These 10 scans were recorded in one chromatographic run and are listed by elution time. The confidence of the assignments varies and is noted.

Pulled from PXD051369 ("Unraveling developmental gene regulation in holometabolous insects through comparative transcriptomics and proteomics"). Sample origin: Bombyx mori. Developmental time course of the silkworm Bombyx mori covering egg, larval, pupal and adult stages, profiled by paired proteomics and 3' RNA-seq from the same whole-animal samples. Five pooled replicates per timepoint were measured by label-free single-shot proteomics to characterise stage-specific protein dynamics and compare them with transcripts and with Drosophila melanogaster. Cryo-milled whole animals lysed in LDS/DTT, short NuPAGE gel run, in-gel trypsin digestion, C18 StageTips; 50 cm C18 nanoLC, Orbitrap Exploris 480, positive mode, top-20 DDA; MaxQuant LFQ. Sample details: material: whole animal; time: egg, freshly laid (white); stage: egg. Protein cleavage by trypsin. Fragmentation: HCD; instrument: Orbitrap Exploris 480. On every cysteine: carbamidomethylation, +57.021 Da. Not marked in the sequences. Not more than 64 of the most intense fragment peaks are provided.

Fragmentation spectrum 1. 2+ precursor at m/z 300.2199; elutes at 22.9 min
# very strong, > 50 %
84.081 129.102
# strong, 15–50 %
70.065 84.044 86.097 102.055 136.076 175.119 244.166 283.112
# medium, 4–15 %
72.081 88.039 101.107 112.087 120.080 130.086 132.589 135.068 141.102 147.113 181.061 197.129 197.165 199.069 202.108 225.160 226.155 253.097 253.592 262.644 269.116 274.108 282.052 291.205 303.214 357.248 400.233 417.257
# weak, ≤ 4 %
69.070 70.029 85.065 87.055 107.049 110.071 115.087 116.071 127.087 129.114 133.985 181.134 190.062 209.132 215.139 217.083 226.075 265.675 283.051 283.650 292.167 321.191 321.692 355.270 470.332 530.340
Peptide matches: no peptide assigned

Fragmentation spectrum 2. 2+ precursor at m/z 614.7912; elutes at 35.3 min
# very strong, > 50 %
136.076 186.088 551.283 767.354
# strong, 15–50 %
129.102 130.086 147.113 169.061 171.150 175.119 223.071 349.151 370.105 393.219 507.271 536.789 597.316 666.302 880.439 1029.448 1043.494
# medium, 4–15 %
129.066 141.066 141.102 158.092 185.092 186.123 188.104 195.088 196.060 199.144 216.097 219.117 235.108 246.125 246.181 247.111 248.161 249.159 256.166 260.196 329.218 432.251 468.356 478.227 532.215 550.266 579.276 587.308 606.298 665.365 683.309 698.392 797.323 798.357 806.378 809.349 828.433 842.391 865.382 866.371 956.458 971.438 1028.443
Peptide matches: {"GQYITSTSTDR": "highly likely"}
Share of listed intensity explained: 32%; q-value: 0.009
Assigned peaks: 767.354 = y7; 186.088 = b2; 136.076 = immonium Y; 175.119 = y1; 1043.494 = y9; 880.439 = y8; 169.061 = b2-NH3; 666.302 = y6; 349.151 = b3; 579.276 = y5; 158.092 = a2; 478.227 = y4

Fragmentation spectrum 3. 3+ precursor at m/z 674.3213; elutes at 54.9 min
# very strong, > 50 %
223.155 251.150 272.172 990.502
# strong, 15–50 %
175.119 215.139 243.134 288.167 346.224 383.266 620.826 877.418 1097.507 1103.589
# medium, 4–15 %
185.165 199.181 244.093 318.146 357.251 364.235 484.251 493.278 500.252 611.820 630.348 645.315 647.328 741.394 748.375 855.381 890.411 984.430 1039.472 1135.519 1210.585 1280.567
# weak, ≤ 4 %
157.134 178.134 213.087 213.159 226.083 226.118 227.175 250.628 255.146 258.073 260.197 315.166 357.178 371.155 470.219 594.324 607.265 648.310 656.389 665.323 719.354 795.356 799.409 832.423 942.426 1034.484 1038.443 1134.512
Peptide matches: none found

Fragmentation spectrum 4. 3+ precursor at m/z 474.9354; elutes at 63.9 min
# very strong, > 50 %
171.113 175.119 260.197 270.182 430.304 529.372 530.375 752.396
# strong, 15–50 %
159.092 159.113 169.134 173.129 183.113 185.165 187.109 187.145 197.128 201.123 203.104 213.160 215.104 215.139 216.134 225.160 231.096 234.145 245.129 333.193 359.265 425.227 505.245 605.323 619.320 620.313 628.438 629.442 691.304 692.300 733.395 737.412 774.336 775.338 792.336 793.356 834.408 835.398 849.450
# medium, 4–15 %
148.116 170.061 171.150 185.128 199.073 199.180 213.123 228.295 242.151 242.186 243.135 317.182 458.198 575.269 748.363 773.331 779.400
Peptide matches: none found
Seems to contain ions of: SKTEEDTVVAVLK (3+, m/z 473.60): 216.134 = b2; 260.197 = y2; 317.182 = b3; 359.265 = y3; 430.304 = y4; 529.372 = y5; 575.269 = b5; 628.438 = y6

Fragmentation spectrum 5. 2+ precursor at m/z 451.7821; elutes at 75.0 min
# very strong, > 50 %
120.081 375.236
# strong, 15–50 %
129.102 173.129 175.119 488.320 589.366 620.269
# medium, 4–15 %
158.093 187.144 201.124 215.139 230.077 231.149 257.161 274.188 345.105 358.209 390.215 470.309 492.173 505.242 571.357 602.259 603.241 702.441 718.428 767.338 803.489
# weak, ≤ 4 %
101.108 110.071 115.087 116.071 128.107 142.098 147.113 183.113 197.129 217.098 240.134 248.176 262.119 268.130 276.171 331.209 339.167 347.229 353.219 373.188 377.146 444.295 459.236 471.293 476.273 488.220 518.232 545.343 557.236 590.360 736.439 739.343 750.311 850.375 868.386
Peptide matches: {"VTILESIK": "highly likely"}
Share of listed intensity explained: 12%; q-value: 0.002
Assigned peaks: 129.102 = y1-H2O; 173.129 = a2; 201.124 = b2; 702.441 = y6; 803.489 = y7; 347.229 = y3; 147.113 = y1; 476.273 = y4; 183.113 = b2-H2O; 101.108 = immonium K
Likely also present: KFNDDFTLTVR (3+, m/z 452.57): 175.119 = y1; 274.188 = y2; 276.171 = b2; 375.236 = y3; 390.215 = b3; 488.320 = y4; 505.242 = b4; 589.366 = y5; 620.269 = b5; 736.439 = y6; 767.338 = b6; 868.386 = b7

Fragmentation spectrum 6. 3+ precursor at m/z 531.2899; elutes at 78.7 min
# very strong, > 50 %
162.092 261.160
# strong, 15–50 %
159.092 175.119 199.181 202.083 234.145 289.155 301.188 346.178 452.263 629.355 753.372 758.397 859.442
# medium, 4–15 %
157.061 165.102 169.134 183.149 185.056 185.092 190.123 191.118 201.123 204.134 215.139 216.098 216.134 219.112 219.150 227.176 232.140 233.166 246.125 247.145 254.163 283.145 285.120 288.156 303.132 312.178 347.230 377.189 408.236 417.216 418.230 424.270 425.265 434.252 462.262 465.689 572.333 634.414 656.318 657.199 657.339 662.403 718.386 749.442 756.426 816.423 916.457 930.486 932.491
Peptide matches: {"RPPTPLSWENLPGK": "more likely than not"}
Assigned peaks: 301.188 = y3; 452.263 = b4; 159.092 = immonium W; 434.252 = b4-H2O; 204.134 = y2; 662.403 = b6; 749.442 = b7; 930.486 = y8; 254.163 = b2; 424.270 = a4; 718.386 = y13++

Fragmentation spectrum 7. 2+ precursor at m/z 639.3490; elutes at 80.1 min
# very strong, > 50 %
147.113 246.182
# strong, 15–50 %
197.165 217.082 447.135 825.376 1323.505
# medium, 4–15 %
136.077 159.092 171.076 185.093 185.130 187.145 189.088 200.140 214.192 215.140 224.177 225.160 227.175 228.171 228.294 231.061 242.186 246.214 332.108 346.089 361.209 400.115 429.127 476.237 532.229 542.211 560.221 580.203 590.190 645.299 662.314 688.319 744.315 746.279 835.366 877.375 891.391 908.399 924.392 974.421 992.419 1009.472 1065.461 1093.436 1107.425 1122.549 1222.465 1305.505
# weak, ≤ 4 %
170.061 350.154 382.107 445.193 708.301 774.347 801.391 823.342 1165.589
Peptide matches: no reliable match

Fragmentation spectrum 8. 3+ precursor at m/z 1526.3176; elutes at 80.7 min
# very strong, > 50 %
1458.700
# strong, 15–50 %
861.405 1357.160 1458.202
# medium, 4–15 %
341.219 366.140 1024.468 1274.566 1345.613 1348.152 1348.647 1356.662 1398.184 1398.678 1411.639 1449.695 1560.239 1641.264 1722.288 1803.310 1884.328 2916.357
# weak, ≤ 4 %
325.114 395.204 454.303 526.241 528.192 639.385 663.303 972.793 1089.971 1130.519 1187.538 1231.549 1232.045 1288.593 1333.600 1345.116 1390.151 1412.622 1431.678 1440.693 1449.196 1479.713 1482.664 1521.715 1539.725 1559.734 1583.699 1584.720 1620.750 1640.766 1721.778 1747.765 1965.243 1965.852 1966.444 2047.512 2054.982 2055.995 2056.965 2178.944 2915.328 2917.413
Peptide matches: unknown

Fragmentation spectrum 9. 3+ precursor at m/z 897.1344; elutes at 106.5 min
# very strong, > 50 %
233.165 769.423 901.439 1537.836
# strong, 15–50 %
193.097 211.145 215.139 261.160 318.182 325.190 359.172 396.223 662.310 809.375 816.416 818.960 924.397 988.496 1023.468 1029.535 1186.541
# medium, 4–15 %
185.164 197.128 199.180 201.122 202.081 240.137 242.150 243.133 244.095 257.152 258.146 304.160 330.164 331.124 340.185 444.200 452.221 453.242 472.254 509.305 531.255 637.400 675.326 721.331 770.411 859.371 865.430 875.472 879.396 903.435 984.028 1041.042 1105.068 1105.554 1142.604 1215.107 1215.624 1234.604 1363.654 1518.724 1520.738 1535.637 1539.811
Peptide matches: {"FLGYENSELVPLNALKPSLGNEER": "highly likely"}
Share of listed intensity explained: 57%; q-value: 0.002
Assigned peaks: 901.439 = y8; 1537.836 = y14; 233.165 = a2; 769.423 = y14++; 215.139 = internal-EL-CO; 261.160 = b2; 318.182 = b3; 1029.535 = y9; 211.145 = internal-PL; 396.223 = internal-PLNA; 325.190 = internal-PLN; 818.960 = y15++; 244.095 = internal-EN; 1215.107 = y22++; 1142.604 = y10; 197.128 = internal-VP; 509.305 = internal-PLNAL; 330.164 = internal-SEL; 243.133 = internal-EL; 202.081 = internal-NS; 331.124 = internal-ENS; 637.400 = internal-PLNALK; 201.122 = internal-SL; 258.146 = internal-SLG; 304.160 = y2; 1105.068 = y20++

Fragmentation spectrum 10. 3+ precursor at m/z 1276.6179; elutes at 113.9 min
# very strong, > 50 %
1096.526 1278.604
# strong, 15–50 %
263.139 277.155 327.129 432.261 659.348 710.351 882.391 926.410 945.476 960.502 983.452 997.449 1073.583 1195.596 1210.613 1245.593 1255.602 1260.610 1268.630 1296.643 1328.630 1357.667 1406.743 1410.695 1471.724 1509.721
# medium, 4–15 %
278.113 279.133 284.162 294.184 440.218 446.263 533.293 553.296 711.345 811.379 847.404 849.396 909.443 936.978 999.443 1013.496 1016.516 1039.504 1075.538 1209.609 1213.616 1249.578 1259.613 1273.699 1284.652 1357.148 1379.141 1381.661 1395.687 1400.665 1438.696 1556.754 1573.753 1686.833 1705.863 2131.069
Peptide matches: unassigned